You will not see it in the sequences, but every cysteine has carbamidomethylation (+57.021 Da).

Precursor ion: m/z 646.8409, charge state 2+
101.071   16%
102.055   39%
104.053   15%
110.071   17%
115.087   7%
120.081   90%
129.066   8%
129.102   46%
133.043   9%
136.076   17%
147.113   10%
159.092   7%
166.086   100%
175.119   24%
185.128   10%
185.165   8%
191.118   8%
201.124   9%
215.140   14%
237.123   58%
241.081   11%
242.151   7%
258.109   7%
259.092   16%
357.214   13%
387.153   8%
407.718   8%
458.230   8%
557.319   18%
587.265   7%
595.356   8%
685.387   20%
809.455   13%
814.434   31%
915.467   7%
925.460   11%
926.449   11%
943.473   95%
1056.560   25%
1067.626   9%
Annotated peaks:
166.09 → y1 +F
237.12 → y2 +A
357.21 → b3 +KVE
685.39 → b6 +SLQ
814.43 → b7 +E
407.72 → b7++
943.47 → b8 +E
1056.56 → b9 +I
925.46 → b8-H2O
926.45 → b8-NH3
185.13 → int IA
201.12 → int SL
241.08 → int EE-H2O
242.15 → int LQ
258.11 → int QE
259.09 → int EE
387.15 → int QEE
101.07 → imm. Q
102.06 → imm. E
120.08 → imm. F
What it could be: {"KVESLQEEIAF": 0.99}
Mods: none; Calculated mass: 1291.6660 Da; Precursor error: +1.0 ppm; Intensity explained: 69%; Protein match: Vimentin (VIM, P08670); Position in protein: 223-233; Species: Homo sapiens

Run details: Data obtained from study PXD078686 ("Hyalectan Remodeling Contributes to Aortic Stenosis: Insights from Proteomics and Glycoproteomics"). Species sampled: Homo sapiens. Experimental condition: material: aortic valve leaflet; extract: 4 M guanidine hydrochloride extract (core matrisome), deglycosylated. Enzyme used for proteolysis: trypsin. Setup: Q Exactive HF, HCD.